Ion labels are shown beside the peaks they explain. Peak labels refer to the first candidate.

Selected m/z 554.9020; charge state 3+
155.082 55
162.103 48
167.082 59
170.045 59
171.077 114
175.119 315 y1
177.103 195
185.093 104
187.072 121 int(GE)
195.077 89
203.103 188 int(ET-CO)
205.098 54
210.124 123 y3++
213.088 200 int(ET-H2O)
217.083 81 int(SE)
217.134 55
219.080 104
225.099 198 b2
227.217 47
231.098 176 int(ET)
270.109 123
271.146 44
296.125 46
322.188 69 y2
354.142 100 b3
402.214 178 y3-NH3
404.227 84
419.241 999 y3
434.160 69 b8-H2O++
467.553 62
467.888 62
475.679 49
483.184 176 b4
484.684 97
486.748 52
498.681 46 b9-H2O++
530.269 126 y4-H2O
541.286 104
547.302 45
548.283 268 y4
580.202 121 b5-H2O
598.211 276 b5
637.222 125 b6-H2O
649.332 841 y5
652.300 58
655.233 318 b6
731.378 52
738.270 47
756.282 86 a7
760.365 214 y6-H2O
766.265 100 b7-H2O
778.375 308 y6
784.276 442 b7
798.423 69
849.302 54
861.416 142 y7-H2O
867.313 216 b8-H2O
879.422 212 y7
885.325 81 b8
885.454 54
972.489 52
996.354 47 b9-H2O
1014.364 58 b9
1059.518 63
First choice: HSEEN(deam)GETETEPFR (confidence 0.99)
Molecular formula: C68H99N19O30; Calculated monoisotopic mass: 1661.6805 Da; Share of listed intensity explained: 76%; From protein: Eukaryotic translation initiation factor 4 gamma 3 isoform X1 (eif4g3a, A0A8M3BDQ6); Protein positions: 699-712; Taxon: Danio rerio; Neutral mass: 1661.684 Da; Stretches of unproven order: H1-S2

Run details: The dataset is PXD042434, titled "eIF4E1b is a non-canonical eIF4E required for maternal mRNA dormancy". organism=Danio rerio. The digestion used trypsin. The technique used to fragment the peptides was HCD.